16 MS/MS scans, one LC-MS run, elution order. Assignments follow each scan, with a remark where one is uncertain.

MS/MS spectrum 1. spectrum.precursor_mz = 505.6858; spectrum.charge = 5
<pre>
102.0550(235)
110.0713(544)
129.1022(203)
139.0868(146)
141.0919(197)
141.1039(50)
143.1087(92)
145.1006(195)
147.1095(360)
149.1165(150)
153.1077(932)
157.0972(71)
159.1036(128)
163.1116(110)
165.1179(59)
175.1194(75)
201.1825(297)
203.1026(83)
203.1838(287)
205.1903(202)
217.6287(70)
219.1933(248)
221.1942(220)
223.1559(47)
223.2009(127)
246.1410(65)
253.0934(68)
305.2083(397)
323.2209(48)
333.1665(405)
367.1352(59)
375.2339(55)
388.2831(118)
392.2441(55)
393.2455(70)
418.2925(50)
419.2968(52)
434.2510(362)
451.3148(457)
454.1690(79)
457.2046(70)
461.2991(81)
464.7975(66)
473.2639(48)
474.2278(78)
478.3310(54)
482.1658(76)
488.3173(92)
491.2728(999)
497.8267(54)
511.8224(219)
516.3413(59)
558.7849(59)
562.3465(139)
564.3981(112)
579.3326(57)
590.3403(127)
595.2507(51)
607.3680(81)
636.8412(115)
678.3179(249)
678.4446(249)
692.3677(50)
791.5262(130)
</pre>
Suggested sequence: (+304.21)-EGVK(+304.21)TEN(+0.98)NDHINLK(+304.21), 0.70 / (+304.21)-EGVK(+304.21)TENN(+0.98)DHINLK(+304.21), 0.25
Too few site-determining ions to place the modification firmly.
Neutral mass: 2523.393 Da
Labelled peaks (first sequence):
ion	m/z
imm E	102.06
imm H	110.07
tag ion	305.21
internal-NDH	367.14
b1+	434.25
y1+	451.31
y5++	464.80
b2-H2O+	473.26
b2+	491.27
b4++	511.82
b5++	562.35
y2+	564.40
y7++	579.33
b3+	590.34
y8++	636.84
y3+	678.44
y4+	791.53

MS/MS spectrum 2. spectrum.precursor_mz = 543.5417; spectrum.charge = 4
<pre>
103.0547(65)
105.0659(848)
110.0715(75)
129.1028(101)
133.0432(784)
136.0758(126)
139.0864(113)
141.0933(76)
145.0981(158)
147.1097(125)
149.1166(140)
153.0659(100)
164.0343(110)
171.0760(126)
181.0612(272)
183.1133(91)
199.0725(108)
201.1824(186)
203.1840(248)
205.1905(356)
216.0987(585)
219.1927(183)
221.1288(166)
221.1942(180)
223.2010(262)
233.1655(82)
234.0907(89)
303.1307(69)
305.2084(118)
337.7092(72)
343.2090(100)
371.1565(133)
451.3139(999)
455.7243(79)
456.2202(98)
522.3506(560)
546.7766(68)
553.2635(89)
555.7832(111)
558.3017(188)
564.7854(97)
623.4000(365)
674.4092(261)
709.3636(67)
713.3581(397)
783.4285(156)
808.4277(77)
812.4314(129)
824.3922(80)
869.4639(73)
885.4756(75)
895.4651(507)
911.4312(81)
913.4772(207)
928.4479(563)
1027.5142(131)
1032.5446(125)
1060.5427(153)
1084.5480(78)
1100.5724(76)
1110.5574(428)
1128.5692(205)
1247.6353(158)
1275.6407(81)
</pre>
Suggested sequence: SQSVRPGTDVTFIC(+57.02)TAK(+304.21), 0.99
Mods: carbamidomethylation on C14 and an iTRAQ 8-plex tag on K17 | Calculated mass: 2170.1359 Da | Neutral mass: 2170.138 Da
Labelled peaks:
ion	m/z
imm C(cam)	133.04
b2-NH3+	199.07
b2+	216.10
b3+	303.13
internal-SVR	343.21
internal-PGTD	371.16
y1+	451.31
b9-H2O++	455.72
b9-NH3++	456.22
y2+	522.35
b11-H2O++	555.78
b5+	558.30
b11++	564.79
y3+	623.40
y4+	783.43
y13++	885.48
b9-NH3+	911.43
b9+	928.45
b10+	1027.51
a11+	1100.57
b11-H2O+	1110.56
b11+	1128.57
a12+	1247.64
b12+	1275.64

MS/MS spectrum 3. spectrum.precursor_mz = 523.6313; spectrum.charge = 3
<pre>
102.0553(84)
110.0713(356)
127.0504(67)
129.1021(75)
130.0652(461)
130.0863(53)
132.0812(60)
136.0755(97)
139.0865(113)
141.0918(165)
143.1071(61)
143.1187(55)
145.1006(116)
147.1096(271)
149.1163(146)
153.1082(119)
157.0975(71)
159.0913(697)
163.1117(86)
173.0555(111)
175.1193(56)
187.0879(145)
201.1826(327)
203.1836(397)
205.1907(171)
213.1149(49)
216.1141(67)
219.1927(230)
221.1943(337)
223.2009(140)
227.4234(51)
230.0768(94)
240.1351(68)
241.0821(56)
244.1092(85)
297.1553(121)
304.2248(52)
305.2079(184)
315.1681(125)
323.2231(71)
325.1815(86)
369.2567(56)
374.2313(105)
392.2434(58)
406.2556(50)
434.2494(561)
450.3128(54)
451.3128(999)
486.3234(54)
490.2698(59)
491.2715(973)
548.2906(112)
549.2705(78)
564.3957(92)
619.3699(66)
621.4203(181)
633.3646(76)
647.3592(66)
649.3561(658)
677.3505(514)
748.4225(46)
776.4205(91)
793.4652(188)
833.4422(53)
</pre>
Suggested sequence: (+304.21)-EGWVGN(+0.98)GIK(+304.21), 0.99
Mods: an iTRAQ 8-plex tag on the N-terminus, deamidation on N6 and an iTRAQ 8-plex tag on K9 | Calculated mass: 1567.8820 Da | Neutral mass: 1567.872 Da
Labelled peaks:
ion	m/z
imm E	102.06
internal-VG-CO	129.10
internal-VG	157.10
imm W	159.09
internal-GN(+0.98)	173.06
internal-GN(+0.98)G	230.08
tag ion	305.21
a1+	406.26
b1+	434.25
y1+	451.31
b2+	491.27
y2+	564.40
y3+	621.42
a3+	649.36
b3+	677.35
a4+	748.42
b4+	776.42
y5+	793.47
b5+	833.44

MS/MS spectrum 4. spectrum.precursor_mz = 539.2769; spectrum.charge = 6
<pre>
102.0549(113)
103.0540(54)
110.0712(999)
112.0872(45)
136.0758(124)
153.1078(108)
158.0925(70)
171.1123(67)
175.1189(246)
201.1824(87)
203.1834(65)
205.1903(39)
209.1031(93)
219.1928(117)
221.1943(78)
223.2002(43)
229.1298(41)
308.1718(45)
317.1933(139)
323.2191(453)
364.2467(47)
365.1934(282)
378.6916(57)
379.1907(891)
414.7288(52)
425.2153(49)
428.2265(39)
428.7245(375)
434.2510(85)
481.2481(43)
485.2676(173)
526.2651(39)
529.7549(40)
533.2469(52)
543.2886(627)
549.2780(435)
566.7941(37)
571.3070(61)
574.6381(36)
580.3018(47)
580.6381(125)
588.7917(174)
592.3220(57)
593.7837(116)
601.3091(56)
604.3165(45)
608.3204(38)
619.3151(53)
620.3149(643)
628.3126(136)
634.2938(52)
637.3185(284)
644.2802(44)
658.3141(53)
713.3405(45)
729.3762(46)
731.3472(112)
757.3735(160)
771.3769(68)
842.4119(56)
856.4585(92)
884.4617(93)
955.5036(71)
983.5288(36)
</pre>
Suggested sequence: (+304.21)-FREDAHVLYSSEAFPTNFRDPEAAR selected as M+1, 0.85
Mods: an iTRAQ 8-plex tag on the N-terminus | Calculated mass: 3228.5895 Da | Source protein: Serpin domain-containing protein (LOC102174166, A0A452EWZ3) | Organism: Capra hircus | Neutral mass: 3229.618 Da (M+1 peak)
Labelled peaks:
ion	m/z
imm E	102.05
imm H	110.07
imm R-NH3	112.09
imm Y	136.08
y1-NH3+	158.09
y1+	175.12
y2-NH3+	229.13
internal-AHV	308.17
y3+	317.19
y11+++	425.22
y4-H2O+	428.23
y8++	481.25
y5-NH3+	526.27
y9-NH3++	529.75
internal-NFRD	533.25
y5+	543.29
b7-H2O++	571.31
y10++	588.79
y11-H2O++	628.31
y11++	637.32
y6+	658.31
internal-PTNFRD	731.35

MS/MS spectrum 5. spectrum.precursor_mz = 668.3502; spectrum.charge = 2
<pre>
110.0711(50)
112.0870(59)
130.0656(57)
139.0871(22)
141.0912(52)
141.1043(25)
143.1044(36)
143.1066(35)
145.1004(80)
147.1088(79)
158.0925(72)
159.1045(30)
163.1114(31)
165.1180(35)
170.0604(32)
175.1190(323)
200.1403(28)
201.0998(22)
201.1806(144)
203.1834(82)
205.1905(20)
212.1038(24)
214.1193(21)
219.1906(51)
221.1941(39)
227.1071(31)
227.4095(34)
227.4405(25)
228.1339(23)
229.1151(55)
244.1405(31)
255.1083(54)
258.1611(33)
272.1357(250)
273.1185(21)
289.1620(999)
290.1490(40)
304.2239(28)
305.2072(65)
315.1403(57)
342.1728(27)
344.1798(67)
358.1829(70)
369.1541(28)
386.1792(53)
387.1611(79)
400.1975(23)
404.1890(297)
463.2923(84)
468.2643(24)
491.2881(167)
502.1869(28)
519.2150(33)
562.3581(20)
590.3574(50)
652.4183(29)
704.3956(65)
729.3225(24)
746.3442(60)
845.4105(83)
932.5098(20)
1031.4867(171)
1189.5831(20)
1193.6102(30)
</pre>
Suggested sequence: (+304.21)-WVNLDN(+0.98)NR, 0.75 / (+304.21)-WVNLDNN(+0.98)R, 0.20
Too few site-determining ions to place the modification firmly.
Source protein: Proline and arginine rich end leucine rich repeat protein (PRELP, A0A8C2R371) | Organism: Capra hircus | Neutral mass: 1334.686 Da
Labelled peaks (first sequence):
ion	m/z
imm R-NH3	112.09
y1-NH3+	158.09
y1+	175.12
internal-NL-CO	200.14
internal-VN	214.12
internal-NL	228.13
y2-NH3+	272.14
y2+	289.16
y3-H2O+	386.18
y3-NH3+	387.16
y3+	404.19
a1+	463.29
b1+	491.29
y4-NH3+	502.19
y4+	519.22
a2+	562.36
b2+	590.36
b3+	704.40
y6-NH3+	729.32
y6+	746.34
y7+	845.41
b5+	932.51

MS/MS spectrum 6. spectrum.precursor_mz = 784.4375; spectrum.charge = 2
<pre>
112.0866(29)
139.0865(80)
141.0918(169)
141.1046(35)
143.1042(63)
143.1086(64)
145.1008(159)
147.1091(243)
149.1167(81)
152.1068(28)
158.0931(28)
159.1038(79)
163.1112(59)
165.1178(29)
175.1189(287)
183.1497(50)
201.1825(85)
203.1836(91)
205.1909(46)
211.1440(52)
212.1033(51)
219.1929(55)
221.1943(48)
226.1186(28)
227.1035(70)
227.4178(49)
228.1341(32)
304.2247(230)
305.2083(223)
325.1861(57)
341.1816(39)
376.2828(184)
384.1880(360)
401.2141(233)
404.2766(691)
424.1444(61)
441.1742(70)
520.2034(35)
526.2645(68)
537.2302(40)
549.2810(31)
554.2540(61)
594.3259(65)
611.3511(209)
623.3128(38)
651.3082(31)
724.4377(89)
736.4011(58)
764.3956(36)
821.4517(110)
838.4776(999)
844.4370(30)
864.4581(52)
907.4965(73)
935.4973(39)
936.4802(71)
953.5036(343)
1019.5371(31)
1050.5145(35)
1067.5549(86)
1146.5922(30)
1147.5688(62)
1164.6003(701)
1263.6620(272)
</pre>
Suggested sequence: (+304.21)-VPNN(+0.98)NLPIPER, 0.98
Mods: an iTRAQ 8-plex tag on the N-terminus and deamidation on N4 | Calculated mass: 1566.8673 Da | Neutral mass: 1566.860 Da
Labelled peaks:
ion	m/z
imm R-NH3	112.09
y1-NH3+	158.09
y1+	175.12
internal-LP-CO	183.15
internal-LP	211.14
internal-PN	212.10
internal-PE	227.10
internal-NL	228.13
internal-NLP	325.19
a1+	376.28
y3-NH3+	384.19
y3+	401.21
b1+	404.28
internal-PNN(+0.98)N	441.17
internal-PNN(+0.98)NL	554.25
y5-NH3+	594.33
y5+	611.35
internal-PNN(+0.98)NLP	651.31
y6+	724.44
y7-NH3+	821.45
y7+	838.48
y8-H2O+	935.50
y8-NH3+	936.48
y8+	953.50
y9-NH3+	1050.51
y9+	1067.55
y10-H2O+	1146.59
y10-NH3+	1147.57
y10+	1164.60

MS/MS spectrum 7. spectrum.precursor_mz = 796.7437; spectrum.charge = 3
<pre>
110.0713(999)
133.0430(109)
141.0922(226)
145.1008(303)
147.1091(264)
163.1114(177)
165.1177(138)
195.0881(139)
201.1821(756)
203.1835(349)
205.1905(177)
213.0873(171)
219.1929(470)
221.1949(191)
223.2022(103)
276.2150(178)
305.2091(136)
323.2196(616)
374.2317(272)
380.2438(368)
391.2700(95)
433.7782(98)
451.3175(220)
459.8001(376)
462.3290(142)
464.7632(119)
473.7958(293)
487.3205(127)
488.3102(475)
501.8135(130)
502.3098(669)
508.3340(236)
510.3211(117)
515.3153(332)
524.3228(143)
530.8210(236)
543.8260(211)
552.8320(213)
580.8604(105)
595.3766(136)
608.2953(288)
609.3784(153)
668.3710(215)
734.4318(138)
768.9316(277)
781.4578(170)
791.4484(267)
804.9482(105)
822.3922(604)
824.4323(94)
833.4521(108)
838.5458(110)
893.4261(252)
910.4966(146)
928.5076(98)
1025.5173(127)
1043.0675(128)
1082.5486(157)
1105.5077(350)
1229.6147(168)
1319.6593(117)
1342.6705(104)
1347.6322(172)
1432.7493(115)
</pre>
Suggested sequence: (+304.21)-MD(+57.02)VDAPDIEIHGPEGK(+304.21), 0.40 / (+304.21)-M(+57.02)DVDAPDIEIHGPEGK(+304.21), 0.35
Too few site-determining ions to place the modification firmly.
Neutral mass: 2387.209 Da
Labelled peaks (first sequence):
ion	m/z
imm H	110.07
tag ion	305.21
y1+	451.32
y6++	464.76
y2+	508.33
b2+	608.30
y4+	734.43
y5+	791.45
b4+	822.39
b5+	893.43
y6-H2O+	910.50
y6+	928.51
b7+	1105.51
b9+	1347.63

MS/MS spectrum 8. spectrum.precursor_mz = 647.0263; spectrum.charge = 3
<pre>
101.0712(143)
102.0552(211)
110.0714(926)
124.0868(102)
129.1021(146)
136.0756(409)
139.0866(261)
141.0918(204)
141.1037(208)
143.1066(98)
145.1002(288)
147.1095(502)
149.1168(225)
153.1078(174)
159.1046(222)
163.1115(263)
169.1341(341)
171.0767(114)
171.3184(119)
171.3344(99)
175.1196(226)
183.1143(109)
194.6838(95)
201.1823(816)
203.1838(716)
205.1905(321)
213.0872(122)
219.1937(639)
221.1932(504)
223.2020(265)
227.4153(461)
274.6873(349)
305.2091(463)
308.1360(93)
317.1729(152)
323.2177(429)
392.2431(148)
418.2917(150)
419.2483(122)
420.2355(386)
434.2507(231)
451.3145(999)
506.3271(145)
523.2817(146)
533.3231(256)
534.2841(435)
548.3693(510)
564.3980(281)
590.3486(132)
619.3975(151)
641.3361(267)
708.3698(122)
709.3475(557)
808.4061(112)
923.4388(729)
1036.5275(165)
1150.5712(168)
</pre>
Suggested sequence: (+304.21)-SMADVDLNVAAPK(+304.21), 0.99
Mods: an iTRAQ 8-plex tag on the N-terminus and an iTRAQ 8-plex tag on K13 | Calculated mass: 1938.0706 Da | Source protein: AHNAK nucleoprotein (AHNAK, A0A452EQJ4) | Organism: Capra hircus | Neutral mass: 1938.057 Da | Cleavage: one end was not made by the enzyme
Labelled peaks:
ion	m/z
y2++	274.69
tag ion	305.21
b1+	392.24
y1+	451.31
b2+	523.28
y2+	548.37
y3+	619.40
b4+	709.35
b5+	808.41
b6+	923.44
b7+	1036.53
b8+	1150.57

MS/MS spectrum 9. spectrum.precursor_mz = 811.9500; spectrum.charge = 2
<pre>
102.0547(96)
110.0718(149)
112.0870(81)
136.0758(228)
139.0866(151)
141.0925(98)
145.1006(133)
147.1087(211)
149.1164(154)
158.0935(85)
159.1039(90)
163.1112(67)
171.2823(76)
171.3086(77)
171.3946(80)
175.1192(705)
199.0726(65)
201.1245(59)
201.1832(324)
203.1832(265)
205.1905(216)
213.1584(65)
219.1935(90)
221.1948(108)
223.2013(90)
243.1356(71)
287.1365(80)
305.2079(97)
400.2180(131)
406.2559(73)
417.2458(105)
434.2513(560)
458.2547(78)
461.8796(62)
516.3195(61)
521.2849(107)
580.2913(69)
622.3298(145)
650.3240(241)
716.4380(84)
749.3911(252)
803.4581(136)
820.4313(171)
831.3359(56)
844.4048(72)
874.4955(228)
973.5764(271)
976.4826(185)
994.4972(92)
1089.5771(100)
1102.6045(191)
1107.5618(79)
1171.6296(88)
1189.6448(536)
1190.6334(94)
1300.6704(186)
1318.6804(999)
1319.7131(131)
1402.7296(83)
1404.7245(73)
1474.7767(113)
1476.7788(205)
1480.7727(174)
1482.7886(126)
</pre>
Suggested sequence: (+304.21)-ESEVASSLVLER, 0.99
Mods: an iTRAQ 8-plex tag on the N-terminus | Calculated mass: 1621.8830 Da | Neutral mass: 1621.885 Da | Cleavage: one end was not made by the enzyme
Labelled peaks:
ion	m/z
imm E	102.05
imm R-NH3	112.09
y1-NH3+	158.09
y1+	175.12
internal-SL	201.12
internal-LV	213.16
y2-NH3+	287.14
y3-NH3+	400.22
a1+	406.26
y3+	417.25
b1+	434.25
y4+	516.32
b2+	521.28
a3+	622.33
b3+	650.32
y6+	716.44
b4+	749.39
y7+	803.46
b5+	820.43
y8+	874.50
y9+	973.58
b7-H2O+	976.48
b7+	994.50
b8-H2O+	1089.58
y10+	1102.60
b8+	1107.56
y11-H2O+	1171.63
y11+	1189.64
b10+	1319.71

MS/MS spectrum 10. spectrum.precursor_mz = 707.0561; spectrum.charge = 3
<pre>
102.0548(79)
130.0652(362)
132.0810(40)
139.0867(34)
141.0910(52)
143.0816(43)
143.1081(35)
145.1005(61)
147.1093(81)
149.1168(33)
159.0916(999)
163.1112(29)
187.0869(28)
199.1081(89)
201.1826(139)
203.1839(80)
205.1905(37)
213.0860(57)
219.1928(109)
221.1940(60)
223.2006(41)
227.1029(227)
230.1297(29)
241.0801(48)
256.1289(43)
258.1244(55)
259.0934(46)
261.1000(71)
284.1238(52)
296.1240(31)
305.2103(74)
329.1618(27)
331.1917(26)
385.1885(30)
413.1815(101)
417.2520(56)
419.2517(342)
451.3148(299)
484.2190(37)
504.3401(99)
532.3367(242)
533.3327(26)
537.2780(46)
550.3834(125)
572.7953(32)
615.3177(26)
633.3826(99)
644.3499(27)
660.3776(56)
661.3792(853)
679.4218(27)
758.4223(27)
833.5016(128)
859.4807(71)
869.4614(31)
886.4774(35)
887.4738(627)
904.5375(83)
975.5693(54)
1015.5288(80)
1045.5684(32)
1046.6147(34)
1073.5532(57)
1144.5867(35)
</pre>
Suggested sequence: (+304.21)-NLEPEWAAAAT(-18.01)EVK(+304.21), 0.85
Mods: an iTRAQ 8-plex tag on the N-terminus, dehydration on T11 and an iTRAQ 8-plex tag on K14 | Calculated mass: 2118.1571 Da | Neutral mass: 2118.146 Da
Labelled peaks:
ion	m/z
imm E	102.05
internal-AA	143.08
imm W	159.09
internal-EP-CO	199.11
internal-T(-18.01)E	213.09
internal-EP	227.10
internal-WA-CO	230.13
internal-WA	258.12
internal-AT(-18.01)E	284.12
tag ion	305.21
internal-WAA	329.16
internal-PEW	413.18
y5++	417.25
b1+	419.25
y1+	451.31
internal-PEWA	484.22
a2+	504.34
b2+	532.34
y2+	550.38
a3+	633.38
b3-NH3+	644.35
b3+	661.38
y3+	679.42
b4+	758.42
y5+	833.50
a5+	859.48
b5-H2O+	869.46
b5+	887.47
y6+	904.54
y7+	975.57
y8+	1046.61
b6+	1073.55
b7+	1144.59

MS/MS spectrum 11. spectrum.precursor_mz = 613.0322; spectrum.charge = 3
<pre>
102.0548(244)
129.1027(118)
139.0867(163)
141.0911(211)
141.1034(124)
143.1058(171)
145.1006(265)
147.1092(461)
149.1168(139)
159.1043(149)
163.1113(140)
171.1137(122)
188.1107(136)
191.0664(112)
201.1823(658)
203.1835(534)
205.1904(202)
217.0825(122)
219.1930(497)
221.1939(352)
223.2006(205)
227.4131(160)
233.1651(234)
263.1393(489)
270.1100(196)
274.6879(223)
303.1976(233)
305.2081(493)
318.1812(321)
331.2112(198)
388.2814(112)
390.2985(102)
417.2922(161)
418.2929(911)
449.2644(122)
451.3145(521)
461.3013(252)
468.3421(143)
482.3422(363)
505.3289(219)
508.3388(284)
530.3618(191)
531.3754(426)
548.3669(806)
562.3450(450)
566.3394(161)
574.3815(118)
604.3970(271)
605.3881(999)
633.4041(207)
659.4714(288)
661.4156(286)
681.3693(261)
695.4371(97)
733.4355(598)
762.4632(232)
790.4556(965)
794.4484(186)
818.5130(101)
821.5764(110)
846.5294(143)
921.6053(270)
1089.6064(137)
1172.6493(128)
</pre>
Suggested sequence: (+304.21)-SLVEIAD(+57.02)TVPK(+304.21), 0.30
Neutral mass: 1836.075 Da
Labelled peaks:
ion	m/z
imm E	102.05
y2++	274.69
y1+	451.31
b2+	505.33
y2-H2O+	530.36
y2+	548.37
b3+	604.40
b4+	733.44
b5+	846.53
b7+	1089.61
b8-H2O+	1172.65

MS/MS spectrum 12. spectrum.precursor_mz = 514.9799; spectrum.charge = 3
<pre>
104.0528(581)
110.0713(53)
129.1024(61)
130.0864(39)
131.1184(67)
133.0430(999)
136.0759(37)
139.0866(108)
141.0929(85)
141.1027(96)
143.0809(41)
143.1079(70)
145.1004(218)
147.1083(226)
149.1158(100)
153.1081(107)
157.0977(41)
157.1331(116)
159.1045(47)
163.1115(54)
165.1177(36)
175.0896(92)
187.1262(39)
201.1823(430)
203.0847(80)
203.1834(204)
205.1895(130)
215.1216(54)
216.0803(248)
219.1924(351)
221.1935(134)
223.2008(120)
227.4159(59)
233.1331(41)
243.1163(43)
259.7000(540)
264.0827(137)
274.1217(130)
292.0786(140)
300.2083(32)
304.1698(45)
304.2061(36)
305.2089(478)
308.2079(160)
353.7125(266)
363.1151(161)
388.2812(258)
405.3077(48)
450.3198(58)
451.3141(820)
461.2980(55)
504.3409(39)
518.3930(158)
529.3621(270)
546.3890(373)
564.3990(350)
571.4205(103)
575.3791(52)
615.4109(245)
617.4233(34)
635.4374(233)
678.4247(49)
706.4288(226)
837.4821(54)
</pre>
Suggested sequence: K(+304.21)LC(+57.02)MAALK(+304.21), 0.65
Neutral mass: 1541.918 Da
Labelled peaks:
ion	m/z
imm M	104.05
imm C(cam)	133.04
internal-MAA	274.12
tag ion	305.21
b3++	353.71
internal-C(+57.02)MA	363.12
a1+	405.31
y1+	451.31
a2+	518.39
b2-NH3+	529.36
b2+	546.39
y2+	564.40
y3-H2O+	617.42
y3+	635.44
a3+	678.42

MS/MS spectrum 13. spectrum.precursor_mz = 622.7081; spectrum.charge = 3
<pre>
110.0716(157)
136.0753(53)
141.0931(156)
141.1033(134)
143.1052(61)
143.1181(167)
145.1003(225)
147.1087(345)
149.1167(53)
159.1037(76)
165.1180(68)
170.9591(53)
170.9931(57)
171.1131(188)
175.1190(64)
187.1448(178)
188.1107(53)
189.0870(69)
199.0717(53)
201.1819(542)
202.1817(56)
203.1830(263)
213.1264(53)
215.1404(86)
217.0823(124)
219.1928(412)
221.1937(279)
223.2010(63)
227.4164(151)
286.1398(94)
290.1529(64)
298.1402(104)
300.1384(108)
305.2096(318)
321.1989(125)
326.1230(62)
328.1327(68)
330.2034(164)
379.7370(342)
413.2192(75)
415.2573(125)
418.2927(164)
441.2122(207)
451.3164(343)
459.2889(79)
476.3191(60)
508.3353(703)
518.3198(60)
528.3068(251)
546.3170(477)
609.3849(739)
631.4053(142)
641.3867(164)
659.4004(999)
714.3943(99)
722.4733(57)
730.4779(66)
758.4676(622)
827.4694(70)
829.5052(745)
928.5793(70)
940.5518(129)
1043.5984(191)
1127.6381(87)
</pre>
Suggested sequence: (+304.21)-PGSLVAVDTLTGK(+304.21), 0.99
Mods: an iTRAQ 8-plex tag on the N-terminus and an iTRAQ 8-plex tag on K13 | Calculated mass: 1865.1083 Da | Neutral mass: 1865.102 Da
Labelled peaks:
ion	m/z
internal-VA-CO	143.12
internal-VA	171.11
internal-TL-CO	187.14
internal-DT-CO	189.09
internal-DT-H2O	199.07
internal-TL	215.14
internal-DT	217.08
internal-AVD	286.14
tag ion	305.21
y1+	451.32
b2+	459.29
y2+	508.34
a3+	518.32
b3-H2O+	528.31
b3+	546.32
y3+	609.38
a4+	631.41
b4-H2O+	641.39
b4+	659.40
y4+	722.47
a5+	730.48
b5+	758.47
b6+	829.51
b7+	928.58
b8+	1043.60

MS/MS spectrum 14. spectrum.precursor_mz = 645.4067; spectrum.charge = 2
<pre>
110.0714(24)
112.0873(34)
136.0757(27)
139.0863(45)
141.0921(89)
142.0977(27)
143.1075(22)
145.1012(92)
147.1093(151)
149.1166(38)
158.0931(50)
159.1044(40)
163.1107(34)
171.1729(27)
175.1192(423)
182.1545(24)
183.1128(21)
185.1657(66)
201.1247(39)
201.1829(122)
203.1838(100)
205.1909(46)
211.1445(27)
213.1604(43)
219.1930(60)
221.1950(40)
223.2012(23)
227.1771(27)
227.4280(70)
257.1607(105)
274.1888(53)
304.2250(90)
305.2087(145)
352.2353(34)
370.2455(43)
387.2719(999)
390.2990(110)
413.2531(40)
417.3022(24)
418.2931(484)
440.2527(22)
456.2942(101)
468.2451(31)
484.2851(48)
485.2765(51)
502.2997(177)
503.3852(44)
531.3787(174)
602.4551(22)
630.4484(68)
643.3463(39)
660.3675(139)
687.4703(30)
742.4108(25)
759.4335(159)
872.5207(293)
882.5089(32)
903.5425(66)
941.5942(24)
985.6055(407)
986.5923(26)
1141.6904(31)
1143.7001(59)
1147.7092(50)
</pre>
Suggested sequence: (+304.21)-ILVGTN(+0.98)LVR, 0.99
Mods: an iTRAQ 8-plex tag on the N-terminus and deamidation on N6 | Calculated mass: 1288.8021 Da | Neutral mass: 1288.799 Da
Labelled peaks:
ion	m/z
imm R-NH3	112.09
y1-NH3+	158.09
y1+	175.12
internal-LV-CO	185.17
internal-LV	213.16
y2-NH3+	257.16
y2+	274.19
y3-NH3+	370.25
y3+	387.27
a1+	390.30
b1+	418.29
y4-H2O+	484.29
y4-NH3+	485.28
y4+	502.30
a2+	503.39
b2+	531.38
a3+	602.46
b3+	630.45
y6-NH3+	643.35
y6+	660.37
b4+	687.47
y7-NH3+	742.41
y7+	759.43
y8+	872.52
b6+	903.54

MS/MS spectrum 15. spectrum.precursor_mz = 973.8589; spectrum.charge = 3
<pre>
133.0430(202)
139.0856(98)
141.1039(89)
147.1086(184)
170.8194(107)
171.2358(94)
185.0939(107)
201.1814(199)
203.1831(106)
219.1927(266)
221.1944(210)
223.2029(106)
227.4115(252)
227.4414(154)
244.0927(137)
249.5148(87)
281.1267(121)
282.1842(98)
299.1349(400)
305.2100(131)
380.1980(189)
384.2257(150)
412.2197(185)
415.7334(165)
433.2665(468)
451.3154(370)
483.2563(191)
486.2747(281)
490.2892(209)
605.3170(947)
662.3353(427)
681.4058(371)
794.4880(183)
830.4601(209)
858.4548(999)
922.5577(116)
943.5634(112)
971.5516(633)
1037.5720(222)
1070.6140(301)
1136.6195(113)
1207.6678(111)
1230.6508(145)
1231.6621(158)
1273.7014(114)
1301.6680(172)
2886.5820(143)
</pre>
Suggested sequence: (+304.21)-QGN(+0.98)GPVLVC(+57.02)APSNIAVDQLTEK(+304.21), 0.99
Mods: an iTRAQ 8-plex tag on the N-terminus, deamidation on N3, carbamidomethylation on C9 and an iTRAQ 8-plex tag on K22 | Calculated mass: 2918.5633 Da | Neutral mass: 2918.555 Da
Labelled peaks:
ion	m/z
imm C(cam)	133.04
internal-DQ	244.09
internal-PSN	299.13
tag ion	305.21
internal-PSNI	412.22
b1+	433.27
y1+	451.32
internal-PSNIA	483.26
b2+	490.29
b3+	605.32
b4+	662.34
y3+	681.41
y4+	794.49
a6+	830.46
b6+	858.45
y5+	922.56
b7+	971.55
y6+	1037.57
b8+	1070.61
y7+	1136.62
y8+	1207.67
b9+	1230.65
b9+ M+1	1231.66
b10+	1301.67

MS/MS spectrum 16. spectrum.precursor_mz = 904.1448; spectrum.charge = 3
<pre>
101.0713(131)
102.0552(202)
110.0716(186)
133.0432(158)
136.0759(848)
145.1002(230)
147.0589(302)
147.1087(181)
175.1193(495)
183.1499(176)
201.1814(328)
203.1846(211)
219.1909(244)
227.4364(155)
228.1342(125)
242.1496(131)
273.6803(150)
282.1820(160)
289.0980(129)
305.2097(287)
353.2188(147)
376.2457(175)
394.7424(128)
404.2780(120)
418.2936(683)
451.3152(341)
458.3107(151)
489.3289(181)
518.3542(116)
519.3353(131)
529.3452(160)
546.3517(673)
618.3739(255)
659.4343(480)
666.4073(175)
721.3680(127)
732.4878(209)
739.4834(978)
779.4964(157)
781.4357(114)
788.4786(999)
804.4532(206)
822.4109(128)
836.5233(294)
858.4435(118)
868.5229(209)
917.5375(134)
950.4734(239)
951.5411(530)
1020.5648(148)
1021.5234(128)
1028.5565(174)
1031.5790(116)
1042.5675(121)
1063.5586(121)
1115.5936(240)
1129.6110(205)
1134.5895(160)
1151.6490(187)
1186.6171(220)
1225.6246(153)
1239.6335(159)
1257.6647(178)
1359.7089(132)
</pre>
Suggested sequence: unknown
Neutral mass: 2709.413 Da

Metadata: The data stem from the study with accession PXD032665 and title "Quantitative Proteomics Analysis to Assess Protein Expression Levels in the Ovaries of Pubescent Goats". Species sampled: Capra hircus. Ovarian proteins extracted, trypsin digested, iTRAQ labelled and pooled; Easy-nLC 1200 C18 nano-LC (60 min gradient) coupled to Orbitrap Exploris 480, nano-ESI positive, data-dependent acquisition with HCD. The proteins had been digested by trypsin.